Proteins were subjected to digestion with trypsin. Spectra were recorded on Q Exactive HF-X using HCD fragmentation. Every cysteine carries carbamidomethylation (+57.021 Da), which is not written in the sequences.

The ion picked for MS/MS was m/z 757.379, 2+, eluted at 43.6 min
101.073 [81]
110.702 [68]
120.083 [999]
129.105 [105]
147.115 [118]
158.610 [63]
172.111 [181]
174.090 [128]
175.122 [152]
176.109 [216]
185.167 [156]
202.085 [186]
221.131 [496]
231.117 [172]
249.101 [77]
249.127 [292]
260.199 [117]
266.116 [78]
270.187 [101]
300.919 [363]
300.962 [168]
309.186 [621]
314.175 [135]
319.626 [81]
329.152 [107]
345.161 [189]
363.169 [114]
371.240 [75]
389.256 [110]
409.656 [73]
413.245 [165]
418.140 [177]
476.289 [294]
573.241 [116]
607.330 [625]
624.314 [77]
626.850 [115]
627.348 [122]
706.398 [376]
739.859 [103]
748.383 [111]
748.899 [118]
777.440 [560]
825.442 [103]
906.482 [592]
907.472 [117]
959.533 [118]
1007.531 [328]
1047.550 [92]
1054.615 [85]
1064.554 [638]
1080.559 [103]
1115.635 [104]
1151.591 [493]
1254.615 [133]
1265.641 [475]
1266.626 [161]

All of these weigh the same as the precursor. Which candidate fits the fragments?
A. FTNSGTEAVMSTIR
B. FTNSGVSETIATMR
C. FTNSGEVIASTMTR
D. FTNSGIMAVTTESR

The answer is FTNSGTEAVMSTIR, option A. How many b and y ions does each candidate match? 12 for A, 6 for B, 6 for C and 6 for D.

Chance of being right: 0.99
Marked peaks:
120.083,imm(F)
1064.554,y_10
607.330,y_5
906.482,y_8
777.440,y_7
221.131,a_2
1151.591,y_11
1265.641,y_12
706.398,y_6
1007.531,y_9
476.289,y_4
249.127,b_2
345.161,b_3-H2O
202.085,internal-NS
231.117,b_2-H2O
175.122,y_1
174.090,internal-NS-CO
363.169,b_3
389.256,y_3
624.314,y_12-H2O 2+